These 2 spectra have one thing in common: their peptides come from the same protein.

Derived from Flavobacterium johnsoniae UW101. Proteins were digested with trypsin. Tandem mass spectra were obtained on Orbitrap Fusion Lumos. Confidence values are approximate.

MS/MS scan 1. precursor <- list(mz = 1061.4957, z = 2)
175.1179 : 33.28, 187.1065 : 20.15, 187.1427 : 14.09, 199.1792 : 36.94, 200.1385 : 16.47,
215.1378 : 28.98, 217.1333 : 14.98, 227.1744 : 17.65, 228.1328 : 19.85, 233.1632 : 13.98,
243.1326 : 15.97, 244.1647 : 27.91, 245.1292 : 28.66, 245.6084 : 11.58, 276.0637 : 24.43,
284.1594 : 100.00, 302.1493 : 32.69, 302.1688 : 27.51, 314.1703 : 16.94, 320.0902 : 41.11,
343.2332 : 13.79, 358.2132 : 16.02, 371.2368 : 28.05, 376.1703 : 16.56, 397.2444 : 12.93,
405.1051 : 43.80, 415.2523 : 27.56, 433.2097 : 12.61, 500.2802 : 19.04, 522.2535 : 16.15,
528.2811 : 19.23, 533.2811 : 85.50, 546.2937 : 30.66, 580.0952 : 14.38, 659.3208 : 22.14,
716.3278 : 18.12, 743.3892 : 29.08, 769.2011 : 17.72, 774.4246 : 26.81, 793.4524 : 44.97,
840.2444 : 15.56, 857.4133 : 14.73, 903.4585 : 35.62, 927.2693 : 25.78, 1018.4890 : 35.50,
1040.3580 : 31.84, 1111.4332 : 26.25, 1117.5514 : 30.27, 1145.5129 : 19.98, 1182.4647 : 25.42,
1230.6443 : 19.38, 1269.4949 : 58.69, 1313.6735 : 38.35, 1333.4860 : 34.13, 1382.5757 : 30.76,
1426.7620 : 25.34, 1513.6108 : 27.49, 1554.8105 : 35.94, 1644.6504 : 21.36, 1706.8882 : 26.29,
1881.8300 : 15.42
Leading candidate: C[Carbamidomethyl]DEVGALM[Oxidation]IVDEIQPGFGR
Chance of being right: 99%
Ion assignments: y1 +R at 175.12, y5 at 533.28, y7 +IQ at 774.42, y8 +E at 903.46, y9 +D at 1018.49, y10 +V at 1117.55, y11 +I at 1230.64, b2 +C[Carbamidomethyl]D at 276.06, b3 +E at 405.11, y12-CH4SO at 1313.67, y13-CH4SO at 1426.76, y15-CH4SO at 1554.81, int(VGA) at 228.13, int(PGF) at 302.15

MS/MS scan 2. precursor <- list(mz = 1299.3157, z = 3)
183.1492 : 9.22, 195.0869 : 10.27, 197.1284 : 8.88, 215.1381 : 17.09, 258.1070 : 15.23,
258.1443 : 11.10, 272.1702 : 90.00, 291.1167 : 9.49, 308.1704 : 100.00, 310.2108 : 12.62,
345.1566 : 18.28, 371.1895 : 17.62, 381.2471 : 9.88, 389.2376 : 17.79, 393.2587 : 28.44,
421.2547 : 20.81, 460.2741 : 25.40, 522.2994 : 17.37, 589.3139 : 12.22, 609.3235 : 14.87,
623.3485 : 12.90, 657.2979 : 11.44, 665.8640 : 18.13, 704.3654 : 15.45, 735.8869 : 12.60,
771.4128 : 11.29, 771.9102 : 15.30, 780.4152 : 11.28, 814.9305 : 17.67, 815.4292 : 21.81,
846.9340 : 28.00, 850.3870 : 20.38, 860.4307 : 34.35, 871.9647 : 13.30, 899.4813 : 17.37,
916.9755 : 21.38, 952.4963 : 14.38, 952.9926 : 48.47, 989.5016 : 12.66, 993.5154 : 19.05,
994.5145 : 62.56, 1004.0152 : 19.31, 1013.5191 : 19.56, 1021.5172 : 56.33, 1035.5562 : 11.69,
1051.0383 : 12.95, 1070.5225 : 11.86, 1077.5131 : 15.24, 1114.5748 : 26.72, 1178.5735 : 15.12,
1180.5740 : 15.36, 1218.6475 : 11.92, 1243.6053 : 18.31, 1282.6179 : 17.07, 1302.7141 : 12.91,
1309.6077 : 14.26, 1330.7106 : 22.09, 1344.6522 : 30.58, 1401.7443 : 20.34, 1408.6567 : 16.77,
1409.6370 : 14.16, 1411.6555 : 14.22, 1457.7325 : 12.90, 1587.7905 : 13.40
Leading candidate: LGHITTFGGHPVIASAC[Carbamidomethyl]LATLQELTETNLM[Oxidation]NEALEK
Chance of being right: 99%
Ion assignments: y3 +LEK at 389.24, y4 +A at 460.27, y5 +E at 589.31, y7 +M[Oxidation]N at 850.39, y9 +NL at 1077.51, y10 +T at 1178.57, y12 +TE at 1408.66, b3 +LGH at 308.17, b4 +I at 421.25, b5 +T at 522.30, b6 +T at 623.35, b10 at 1021.52, b12²⁺ +PV at 609.32, b13 +I at 1330.71, b13²⁺ at 665.86, b14 +A at 1401.74, b16²⁺ +SA at 780.42, b17²⁺ +C[Carbamidomethyl] at 860.43, b18²⁺ +L at 916.98, b19²⁺ +A at 952.50, y2-H2O at 258.14, y8-CH4SO at 899.48, y9-CH4SO at 1013.52, y11-CH4SO at 1243.61, y12-CH4SO at 1344.65, y13-CH4SO at 1457.73, b15-H2O²⁺ at 735.89, b16-H2O²⁺ at 771.41, b22-H2O²⁺ at 1114.57, a4 at 393.26, a10 at 993.52, int(GH) at 195.09, int(PV) at 197.13, int(IT) at 215.14, int(QE) at 258.11, int(PVI) at 310.21, int(AC[Carbamidomethyl]L) at 345.16, int(LQE) at 371.19, int(PVIA) at 381.25, b16-H2O²⁺+i at 771.91

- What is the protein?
  Aminotransferase (Fjoh_2591, A5FGQ7).

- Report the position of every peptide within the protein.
  CDEVGALMIVDEIQPGFGR (206-224), LGHITTFGGHPVIASACLATLQELTETNLMNEALEK (272-307).

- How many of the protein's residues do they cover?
  The coverage comes to 55 of 397 residues, or 14%.